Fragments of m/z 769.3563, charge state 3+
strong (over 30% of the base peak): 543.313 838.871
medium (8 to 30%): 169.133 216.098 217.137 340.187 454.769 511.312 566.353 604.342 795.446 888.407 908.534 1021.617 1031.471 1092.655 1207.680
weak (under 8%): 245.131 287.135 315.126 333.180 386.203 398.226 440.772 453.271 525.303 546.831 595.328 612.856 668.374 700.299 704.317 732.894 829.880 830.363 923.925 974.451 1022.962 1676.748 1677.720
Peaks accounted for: y14^2 (838.87) | y15^2 (888.41) | a2 (217.14) | y18^2 (1031.47) | y16^2 (923.93) | internal-NTA (287.14) | b2 (245.13) | y11^2 (704.32) | y14-NH3^2 (830.36) | y14 (1676.75) | y17^2 (974.45) | y18-NH3^2 (1022.96) | internal-NTAV (386.20)
Top hit: LMNTAVPGDFHEETSRDQMK
Match confidence: 90%
Could also be: none
Monoisotopic mass: 2305.0467 Da
Bond coverage: 6 of 19
Protein's organism: Akkermansia muciniphila
Observed mass: 2305.047 Da

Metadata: This sample is of Akkermansia muciniphila ATCC BAA-835 origin. Enzyme: trypsin. The peptide ions were fragmented by HCD; the mass spectrometer was Orbitrap Exploris 480.